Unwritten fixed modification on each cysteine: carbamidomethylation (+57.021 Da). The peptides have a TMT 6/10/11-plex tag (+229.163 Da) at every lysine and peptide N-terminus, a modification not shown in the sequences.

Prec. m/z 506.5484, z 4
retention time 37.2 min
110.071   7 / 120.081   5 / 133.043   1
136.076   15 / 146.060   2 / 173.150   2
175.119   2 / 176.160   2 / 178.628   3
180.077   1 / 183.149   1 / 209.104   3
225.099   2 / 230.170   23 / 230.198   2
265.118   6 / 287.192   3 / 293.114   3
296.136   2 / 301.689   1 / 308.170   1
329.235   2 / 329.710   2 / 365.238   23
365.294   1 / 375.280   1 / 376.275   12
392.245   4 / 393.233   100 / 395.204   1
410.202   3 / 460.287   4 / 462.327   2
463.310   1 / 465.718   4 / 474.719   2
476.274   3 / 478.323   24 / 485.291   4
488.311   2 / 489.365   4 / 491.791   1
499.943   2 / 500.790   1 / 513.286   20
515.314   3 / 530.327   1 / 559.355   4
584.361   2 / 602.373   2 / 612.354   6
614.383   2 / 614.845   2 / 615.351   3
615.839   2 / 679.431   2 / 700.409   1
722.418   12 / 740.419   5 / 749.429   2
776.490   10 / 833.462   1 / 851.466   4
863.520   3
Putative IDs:
1. GPEVQLVAHSPW[Trp->Kynurenin]LK (0.90)
Modified residues: oxidation to kynurenine on W12 | Molecular formula: C88[13C]8H153N21[15N]2O24 | Theoretical neutral mass: 2022.1668 Da | Precursor error: -1.1 ppm | Intensity explained: 30% | Backbone bonds with an ion: 10 of 13 | Stretches of unproven order: P2-E3, L6-A8
Ion assignments:
110.071   7 imm. H / 120.081   5 ? / 133.043   1 ?
136.076   15 ? / 146.060   2 ? / 173.150   2 ?
175.119   2 ? / 176.160   2 ? / 178.628   3 ?
180.077   1 ? / 183.149   1 ? / 209.104   3 ?
225.099   2 ? / 230.170   23 cleaved tag / 230.198   2 ?
265.118   6 ? / 287.192   3 b1 / 293.114   3 ?
296.136   2 int AHS / 301.689   1 ? / 308.170   1 int VAH
329.235   2 ? / 329.710   2 ? / 365.238   23 ?
365.294   1 ? / 375.280   1 ? / 376.275   12 y1
392.245   4 ? / 393.233   100 ? / 395.204   1 int VAHS
410.202   3 ? / 460.287   4 ? / 462.327   2 ?
463.310   1 ? / 465.718   4 ? / 474.719   2 ?
476.274   3 ? / 478.323   24 ? / 485.291   4 a3
488.311   2 ? / 489.365   4 y2 / 491.791   1 y6-H2O^2
499.943   2 ? / 500.790   1 y6^2 / 513.286   20 b3
515.314   3 ? / 530.327   1 ? / 559.355   4 ?
584.361   2 a4 / 602.373   2 ? / 612.354   6 b4
614.383   2 ? / 614.845   2 ? / 615.351   3 b10-H2O^2
615.839   2 b10-NH3^2 / 679.431   2 y3 / 700.409   1 ?
722.418   12 ? / 740.419   5 b5 / 749.429   2 ?
776.490   10 y4 / 833.462   1 ? / 851.466   4 ?
863.520   3 y5

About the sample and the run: Organism of origin: Homo sapiens. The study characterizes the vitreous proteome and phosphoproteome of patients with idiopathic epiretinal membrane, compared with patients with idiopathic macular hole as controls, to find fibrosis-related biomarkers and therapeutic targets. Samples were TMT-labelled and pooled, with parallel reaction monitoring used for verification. Experimental condition: material: vitreous humor. For digestion, trypsin was used. Instrument: Orbitrap Exploris 480 (fragmentation by HCD).